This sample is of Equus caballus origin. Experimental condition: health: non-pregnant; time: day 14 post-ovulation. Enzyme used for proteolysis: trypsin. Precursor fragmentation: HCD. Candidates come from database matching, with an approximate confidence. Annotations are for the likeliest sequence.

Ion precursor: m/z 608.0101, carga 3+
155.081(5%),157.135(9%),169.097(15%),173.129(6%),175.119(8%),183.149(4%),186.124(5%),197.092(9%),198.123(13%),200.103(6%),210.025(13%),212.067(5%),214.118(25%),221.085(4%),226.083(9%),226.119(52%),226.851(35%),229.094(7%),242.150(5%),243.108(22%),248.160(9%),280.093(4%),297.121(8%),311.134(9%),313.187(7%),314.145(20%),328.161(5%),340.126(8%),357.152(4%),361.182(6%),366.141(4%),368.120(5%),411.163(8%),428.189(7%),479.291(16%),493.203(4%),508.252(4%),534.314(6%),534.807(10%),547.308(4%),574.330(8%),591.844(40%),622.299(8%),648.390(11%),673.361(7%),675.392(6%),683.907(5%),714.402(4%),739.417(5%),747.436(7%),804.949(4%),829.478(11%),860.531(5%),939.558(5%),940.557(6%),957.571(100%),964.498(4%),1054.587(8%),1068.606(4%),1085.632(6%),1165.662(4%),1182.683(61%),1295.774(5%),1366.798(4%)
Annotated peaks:
m/z 248.160: y2 +TK
m/z 747.436: y6
m/z 860.531: y7 +I
m/z 957.571: y8 +P
m/z 479.291: y8 2+
m/z 1085.632: y9 +Q
m/z 1182.683: y10 +P
m/z 591.844: y10 2+
m/z 1295.774: y11 +L
m/z 648.390: y11 2+
m/z 1366.798: y12 +A
m/z 683.907: y12 2+
m/z 804.949: y14 2+ +NQ
m/z 214.118: b2 +VN
m/z 328.161: b3 +N
m/z 939.558: y8-H2O
m/z 940.557: y8-NH3
m/z 1068.606: y9-NH3
m/z 534.314: y9-H2O 2+
m/z 534.807: y9-NH3 2+
m/z 1165.662: y10-NH3
m/z 675.392: y12-NH3 2+
m/z 739.417: y13-NH3 2+
m/z 197.092: b2-NH3
m/z 311.134: b3-NH3
m/z 186.124: a2
m/z 198.123: PQ-CO internal
m/z 200.103: QA internal
m/z 226.119: PQ internal
m/z 229.094: NN internal
m/z 243.108: NQ internal
m/z 313.187: QAL internal
m/z 314.145: NQA internal
m/z 357.152: NNQ internal
m/z 428.189: NNQA internal
Peptide: VNNQALPQPIERTITK (0.99)
Mods: none
Molecular formula: C79H136N24O25
Mass error: -1.3 ppm
Explained intensity: 69%